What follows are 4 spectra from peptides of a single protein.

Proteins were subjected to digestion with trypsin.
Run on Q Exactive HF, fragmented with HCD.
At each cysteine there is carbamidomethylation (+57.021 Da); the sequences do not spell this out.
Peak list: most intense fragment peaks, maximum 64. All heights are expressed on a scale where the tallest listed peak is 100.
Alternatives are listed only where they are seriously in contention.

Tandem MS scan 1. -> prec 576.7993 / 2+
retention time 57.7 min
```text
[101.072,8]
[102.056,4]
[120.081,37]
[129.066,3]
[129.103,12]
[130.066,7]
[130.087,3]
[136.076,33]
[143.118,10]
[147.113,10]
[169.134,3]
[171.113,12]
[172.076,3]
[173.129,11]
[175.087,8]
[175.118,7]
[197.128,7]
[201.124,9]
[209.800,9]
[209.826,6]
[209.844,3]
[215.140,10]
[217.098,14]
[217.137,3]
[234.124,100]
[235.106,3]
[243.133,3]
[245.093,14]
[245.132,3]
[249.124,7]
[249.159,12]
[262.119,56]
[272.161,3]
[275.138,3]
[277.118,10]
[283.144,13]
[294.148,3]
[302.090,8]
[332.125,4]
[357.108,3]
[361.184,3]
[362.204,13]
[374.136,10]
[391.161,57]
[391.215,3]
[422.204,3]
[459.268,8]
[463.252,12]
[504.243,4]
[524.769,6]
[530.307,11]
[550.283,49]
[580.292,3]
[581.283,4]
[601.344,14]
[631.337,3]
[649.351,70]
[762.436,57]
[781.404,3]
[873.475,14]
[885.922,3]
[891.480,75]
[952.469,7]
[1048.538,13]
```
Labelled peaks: [(147.113, "y1 +K"), (362.204, "y4 +GGT"), (463.252, "y5 +T"), (550.283, "y6 +S"), (649.351, "y7 +V"), (762.436, "y8 +I"), (891.480, "y9 +E"), (262.119, "b2 +NF"), (391.161, "b3 +E"), (504.243, "b4 +I"), (129.103, "y1-H2O"), (130.087, "y1-NH3"), (631.337, "y7-H2O"), (873.475, "y9-H2O"), (245.093, "b2-NH3"), (374.136, "b3-NH3"), (234.124, "a2"), (215.140, "int(EI-CO)"), (243.133, "int(EI)"), (249.124, "int(FE-CO)"), (277.118, "int(FE)"), (102.056, "Imm-E"), (120.081, "Imm-F")]
Peptide: NFEIVSTGGTK
Match confidence: confident, 99%

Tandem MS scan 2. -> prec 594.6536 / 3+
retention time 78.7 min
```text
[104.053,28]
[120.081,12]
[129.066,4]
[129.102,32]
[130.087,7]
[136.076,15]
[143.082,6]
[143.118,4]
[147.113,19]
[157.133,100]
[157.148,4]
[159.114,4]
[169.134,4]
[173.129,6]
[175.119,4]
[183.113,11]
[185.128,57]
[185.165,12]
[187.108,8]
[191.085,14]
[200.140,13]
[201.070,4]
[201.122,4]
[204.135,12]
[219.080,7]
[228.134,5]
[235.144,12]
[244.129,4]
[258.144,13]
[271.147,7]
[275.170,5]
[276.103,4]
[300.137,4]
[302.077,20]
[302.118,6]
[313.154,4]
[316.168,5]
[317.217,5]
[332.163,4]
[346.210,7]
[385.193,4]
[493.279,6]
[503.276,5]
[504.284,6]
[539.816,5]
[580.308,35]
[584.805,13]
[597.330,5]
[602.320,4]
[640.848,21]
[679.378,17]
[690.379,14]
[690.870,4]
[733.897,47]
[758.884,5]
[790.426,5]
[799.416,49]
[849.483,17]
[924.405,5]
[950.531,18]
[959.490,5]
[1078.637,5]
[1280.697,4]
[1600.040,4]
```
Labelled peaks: [(147.113, "y1 +K"), (275.170, "y2 +Q"), (346.210, "y3 +A"), (493.279, "y4 +F"), (580.308, "y5 +S"), (679.378, "y6 +V"), (849.483, "y8 +GL"), (950.531, "y9 +T"), (1078.637, "y10 +K"), (539.816, "y10^2"), (597.330, "y11^2 +D"), (1280.697, "y12 +S"), (640.848, "y12^2"), (690.379, "y13^2 +V"), (733.897, "y14^2 +S"), (799.416, "y15^2 +M"), (185.128, "b2 +AL"), (316.168, "b3 +M"), (129.102, "y1-H2O"), (130.087, "y1-NH3"), (258.144, "y2-NH3"), (385.193, "b4-H2O"), (157.133, "a2"), (159.114, "int(SV-CO)"), (187.108, "int(SV)"), (191.085, "int(MS-CO)"), (201.070, "int(MS-H2O)"), (219.080, "int(MS)"), (244.129, "int(DK)"), (332.163, "int(LMS)"), (104.053, "Imm-M"), (120.081, "Imm-F")]
Peptide: ALMSVSDKTGLVSFAQK
Match confidence: confident, 99%

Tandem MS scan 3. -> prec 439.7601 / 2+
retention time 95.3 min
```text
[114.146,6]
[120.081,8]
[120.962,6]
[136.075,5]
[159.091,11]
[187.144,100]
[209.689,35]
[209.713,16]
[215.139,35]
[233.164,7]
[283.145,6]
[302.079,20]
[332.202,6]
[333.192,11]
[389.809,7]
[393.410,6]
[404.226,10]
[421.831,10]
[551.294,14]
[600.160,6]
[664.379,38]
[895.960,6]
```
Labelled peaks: [(333.192, "y2 +WK"), (404.226, "y3 +A"), (551.294, "y4 +F"), (664.379, "y5 +L"), (215.139, "b2 +TL"), (187.144, "a2"), (120.081, "Imm-F"), (159.091, "Imm-W")]
Peptide: TLLFAWK
Match confidence: confident, 99%

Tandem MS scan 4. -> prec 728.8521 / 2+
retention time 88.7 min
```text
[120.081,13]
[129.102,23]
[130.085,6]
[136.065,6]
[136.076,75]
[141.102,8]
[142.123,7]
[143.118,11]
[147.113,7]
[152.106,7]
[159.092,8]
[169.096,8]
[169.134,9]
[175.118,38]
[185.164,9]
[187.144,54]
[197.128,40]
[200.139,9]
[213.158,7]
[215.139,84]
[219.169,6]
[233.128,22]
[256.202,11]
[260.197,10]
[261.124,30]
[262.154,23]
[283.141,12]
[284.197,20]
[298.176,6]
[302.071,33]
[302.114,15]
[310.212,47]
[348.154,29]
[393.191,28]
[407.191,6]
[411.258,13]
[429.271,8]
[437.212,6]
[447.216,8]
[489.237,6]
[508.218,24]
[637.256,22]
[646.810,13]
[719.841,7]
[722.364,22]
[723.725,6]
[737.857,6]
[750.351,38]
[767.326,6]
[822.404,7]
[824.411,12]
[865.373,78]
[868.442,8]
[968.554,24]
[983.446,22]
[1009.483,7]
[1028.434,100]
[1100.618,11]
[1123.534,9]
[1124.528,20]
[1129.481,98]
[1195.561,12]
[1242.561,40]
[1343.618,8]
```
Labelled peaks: [(175.118, "y1 +R"), (393.191, "y3 +SM"), (508.218, "y4 +D"), (637.256, "y5 +E"), (750.351, "y6 +L"), (865.373, "y7 +D"), (1028.434, "y8 +Y"), (1129.481, "y9 +T"), (1242.561, "y10 +L"), (1343.618, "y11 +T"), (215.139, "b2 +LT"), (429.271, "b4 +LT"), (197.128, "b2-H2O"), (310.212, "b3-H2O"), (411.258, "b4-H2O"), (187.144, "a2"), (719.841, "p-H2O^2"), (136.076, "Imm-Y")]
Peptide: LTLTYDLEDSMR
Match confidence: confident, 99%

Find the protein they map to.
Bifunctional purine biosynthesis protein PurH (purH, A0A3Q8CX91, Liquorilactobacillus hordei).

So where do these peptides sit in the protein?
ALMSVSDKTGLVSFAQK (4-20), NFEIVSTGGTK (25-35), LTLTYDLEDSMR (201-212), TLLFAWK (401-407).

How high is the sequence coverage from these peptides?
47 out of 512 residues (9%).